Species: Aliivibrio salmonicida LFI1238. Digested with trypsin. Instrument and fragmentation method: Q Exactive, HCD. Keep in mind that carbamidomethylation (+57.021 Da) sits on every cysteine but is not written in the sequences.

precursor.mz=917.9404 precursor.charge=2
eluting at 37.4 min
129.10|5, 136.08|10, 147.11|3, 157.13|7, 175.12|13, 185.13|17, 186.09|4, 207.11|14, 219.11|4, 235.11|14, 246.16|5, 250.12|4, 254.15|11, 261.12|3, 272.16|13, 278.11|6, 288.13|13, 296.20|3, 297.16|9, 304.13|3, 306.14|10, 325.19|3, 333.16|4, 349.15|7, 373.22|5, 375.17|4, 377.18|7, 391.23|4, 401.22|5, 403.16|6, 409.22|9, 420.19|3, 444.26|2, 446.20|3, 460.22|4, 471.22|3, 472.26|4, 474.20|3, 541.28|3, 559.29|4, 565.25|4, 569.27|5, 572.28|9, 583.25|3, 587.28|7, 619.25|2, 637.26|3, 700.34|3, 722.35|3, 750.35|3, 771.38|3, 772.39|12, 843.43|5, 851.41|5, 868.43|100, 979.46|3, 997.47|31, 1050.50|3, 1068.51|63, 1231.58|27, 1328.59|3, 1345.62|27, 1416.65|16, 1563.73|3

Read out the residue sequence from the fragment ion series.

The precursor ion at m/z 917.9404 carries charge 2+, so its neutral mass is 1833.866 Da.

We read the y series from the C-terminus, starting from water plus a proton (19.018):
y1 175.12: +156.10 = R
y2 246.16: +71.04 = A
y3 409.22: +163.06 = Y
y4 572.28: +163.06 = Y
y5 700.34: +128.06 = Q
y6 771.38: +71.04 = A
y7 868.43: +97.05 = P
y8 997.47: +129.04 = E
y9 1068.51: +71.04 = A
y10 1231.58: +163.07 = Y
y11 1345.62: +114.04 = N
y12 1416.65: +71.03 = A
y13 1563.73: +147.08 = F
The whole peptide (MH+) lies 271.14 above the last y ion, matching tentatively D + R, order unknown

With a proton (1.007) as the starting point, the b ladder from the N-terminus reads:
b2 185.13: +184.12 = tentatively A + L/I, order unknown
b3 272.16: +87.03 = S

These singly charged ions give only part of the sequence: <184.12>SFANYAEPAQYYAR.

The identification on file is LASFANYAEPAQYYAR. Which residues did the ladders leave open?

- LA: calculated 184.121, observed 184.12
Total: 1833.869 Da calculated, 1833.866 Da from the precursor.

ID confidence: 99%
Identified fragments: 136.08 [Imm-Y]; 157.13 [a2]; 175.12 [y1]; 185.13 [b2]; 186.09 [internal-AN]; 207.11 [internal-SF-28]; 219.11 [internal-FA]; 235.11 [internal-SF]; 246.16 [y2]; 250.12 [internal-NY-28]; 254.15 [b3-18]; 272.16 [b3]; 278.11 [internal-NY]; 288.13 [internal-ASF-18]; 297.16 [internal-PAQ]; 306.14 [internal-ASF]; 333.16 [internal-FAN]; 349.15 [internal-ANY]; 377.18 [internal-ASFA]; 401.22 [b4-18]; 409.22 [y3]; 420.19 [internal-SFAN]; 460.22 [internal-PAQY]; 472.26 [b5-18]; 572.28 [y4]; 587.28 [b6-17]; 700.34 [y5]; 750.35 [b7-17]; 771.38 [y6]; 851.41 [y7-17]; 868.43 [y7]; 979.46 [y8-18]; 997.47 [y8]; 1050.50 [y9-18]; 1068.51 [y9]; 1231.58 [y10]; 1328.59 [y11-17]; 1345.62 [y11]; 1416.65 [y12]; 1563.73 [y13]